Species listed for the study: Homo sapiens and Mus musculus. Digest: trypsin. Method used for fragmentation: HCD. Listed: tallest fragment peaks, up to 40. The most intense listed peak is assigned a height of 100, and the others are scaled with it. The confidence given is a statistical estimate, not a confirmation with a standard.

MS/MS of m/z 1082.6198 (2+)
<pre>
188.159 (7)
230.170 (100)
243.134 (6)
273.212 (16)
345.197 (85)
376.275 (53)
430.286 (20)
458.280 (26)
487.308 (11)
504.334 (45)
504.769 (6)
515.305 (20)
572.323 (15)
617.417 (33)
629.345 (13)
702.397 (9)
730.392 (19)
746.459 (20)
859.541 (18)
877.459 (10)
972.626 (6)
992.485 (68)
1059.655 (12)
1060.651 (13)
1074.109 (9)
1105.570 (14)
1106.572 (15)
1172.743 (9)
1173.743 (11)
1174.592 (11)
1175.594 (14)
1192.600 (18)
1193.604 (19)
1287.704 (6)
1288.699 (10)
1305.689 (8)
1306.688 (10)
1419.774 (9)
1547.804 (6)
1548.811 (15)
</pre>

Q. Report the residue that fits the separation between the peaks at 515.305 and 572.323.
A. A residue mass of 57.021, that of glycine (G), matches the observed gap of 57.018.

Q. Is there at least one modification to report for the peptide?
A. Modified: yes (a TMT 6/10/11-plex tag on the N-terminus and a TMT 6/10/11-plex tag on K16).

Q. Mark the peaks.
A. 230.170 -> tag ion, 243.134 -> internal-LE, 345.197 -> b1+, 376.275 -> y1+, 430.286 -> a2+, 458.280 -> b2+, 487.308 -> a3+, 504.334 -> y2+, 515.305 -> b3+, 572.323 -> b4+, 617.417 -> y3+, 629.345 -> b5+, 702.397 -> a6+, 730.392 -> b6+, 746.459 -> y4+, 859.541 -> y5+, 877.459 -> b7+, 972.626 -> y6+, 992.485 -> b8+, 1059.655 -> y7+, 1060.651 -> y7+ M+1, 1074.109 -> parent-NH3++, 1105.570 -> b9+, 1106.572 -> b9+ M+1, 1172.743 -> y8+, 1173.743 -> y8+ M+1, 1174.592 -> b10-H2O+, 1175.594 -> b10-H2O+ M+1, 1192.600 -> b10+, 1193.604 -> b10+ M+1, 1305.689 -> b11+, 1306.688 -> b11+ M+1, 1547.804 -> b13+

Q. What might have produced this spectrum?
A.
  [TMT6plex]-DLGGGTFDISILEIQK[TMT6plex] (prob. 0.99)

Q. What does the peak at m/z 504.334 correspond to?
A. The peak at m/z 504.334 is assigned to y2+, which represents the last 2 residues (QK), charge 1+.

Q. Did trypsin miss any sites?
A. Missed cleavages: none.

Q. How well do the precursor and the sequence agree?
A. The calculated value is m/z 1082.6169, and the resulting error is +2.7 ppm.

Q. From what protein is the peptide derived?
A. Stress-70 protein, mitochondrial (HSPA9, P38646, Homo sapiens), residues 244 to 259 (not unique: other genes encoding it, 1).